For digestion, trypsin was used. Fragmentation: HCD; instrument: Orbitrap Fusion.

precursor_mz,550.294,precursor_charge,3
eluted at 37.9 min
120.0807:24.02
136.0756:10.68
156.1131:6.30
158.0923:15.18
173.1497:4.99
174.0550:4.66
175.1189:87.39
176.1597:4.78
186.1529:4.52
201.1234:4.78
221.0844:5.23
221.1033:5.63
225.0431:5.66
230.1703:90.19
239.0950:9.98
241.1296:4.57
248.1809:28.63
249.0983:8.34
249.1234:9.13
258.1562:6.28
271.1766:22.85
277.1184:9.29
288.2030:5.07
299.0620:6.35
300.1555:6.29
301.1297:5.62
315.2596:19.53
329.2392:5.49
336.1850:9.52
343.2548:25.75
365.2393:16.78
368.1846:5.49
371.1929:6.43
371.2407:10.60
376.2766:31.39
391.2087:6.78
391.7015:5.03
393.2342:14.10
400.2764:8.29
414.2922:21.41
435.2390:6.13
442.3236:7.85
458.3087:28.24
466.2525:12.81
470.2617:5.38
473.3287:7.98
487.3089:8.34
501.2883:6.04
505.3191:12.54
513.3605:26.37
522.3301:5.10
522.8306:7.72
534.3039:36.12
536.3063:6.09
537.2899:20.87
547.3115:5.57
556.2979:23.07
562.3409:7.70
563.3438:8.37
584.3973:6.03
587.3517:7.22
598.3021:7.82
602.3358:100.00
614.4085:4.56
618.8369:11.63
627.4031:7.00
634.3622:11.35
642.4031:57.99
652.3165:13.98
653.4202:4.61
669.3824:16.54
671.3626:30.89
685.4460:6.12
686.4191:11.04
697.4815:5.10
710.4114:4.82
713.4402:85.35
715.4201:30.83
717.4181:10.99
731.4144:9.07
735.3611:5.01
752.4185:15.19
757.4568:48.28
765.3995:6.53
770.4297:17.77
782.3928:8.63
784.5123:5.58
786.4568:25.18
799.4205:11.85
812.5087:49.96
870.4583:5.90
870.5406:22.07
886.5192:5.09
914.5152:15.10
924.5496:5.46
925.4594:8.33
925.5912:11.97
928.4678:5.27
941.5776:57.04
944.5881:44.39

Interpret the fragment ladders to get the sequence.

Charge 3+ and m/z 550.294 put the neutral mass of the precursor at 1647.860 Da.

We read the y series from the C-terminus, starting from water plus a proton (19.018):
y1 175.1189: +156.1011 = R
y3 435.2390: +260.1201 = possibly L/I + M(+15.99), or P + Y
y4 598.3021: +163.0631 = Y
y5 735.3611: +137.0590 = H
MH+ minus the last y ion: 913.51 = residues not identified by this step

b ladder (N-terminus first), start = proton (1.007):
b2 400.2764: +399.2691 = possibly A + V, or G + L/I, after taking off the terminal +229.16
b3 487.3089: +87.0325 = S
b4 602.3358: +115.0269 = D
b5 715.4201: +113.0843 = L/I
b6 786.4568: +71.0367 = A
b7 914.5152: +128.0584 = Q

The steps fix [399.2691 Da]SDLAQHY[260.1201 Da]R, where a mass stands for residues that they leave open. Leu and Ile weigh the same, so both are written L.

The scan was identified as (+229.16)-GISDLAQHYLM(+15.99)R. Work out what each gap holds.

399.2691 = (+229.16)-GI (calculated 399.268)
260.1201 = LM(+15.99) (calculated 260.119)
Whole peptide: calculated 1647.861 Da, measured 1647.860.

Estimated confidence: firm
Fragment ions: 602.34 [b4], 230.17 [cleaved tag], 175.12 [y1], 534.30 [y4-64], 671.36 [y5-64], 715.42 [b5], 786.46 [b6], 158.09 [y1-17], 914.52 [b7], 799.42 [y6-64], 136.08 [Imm-Y], 371.24 [y3-64], 336.19 [y5-64(2+)], 487.31 [b3], 400.28 [b2], 598.30 [y4], 258.16 [y2-64], 435.24 [y3], 870.46 [y7-64], 368.18 [y5(2+)], 886.52 [a7], 735.36 [y5]
Looks chimeric with: (+229.16)-YYITIIDAPGHR, charge 3, m/z 549.97; its peaks: 466.25 [y4], 537.29 [y5], 556.30 [b2], 652.32 [y6], 669.38 [b3], 765.40 [y7], 770.43 [b4]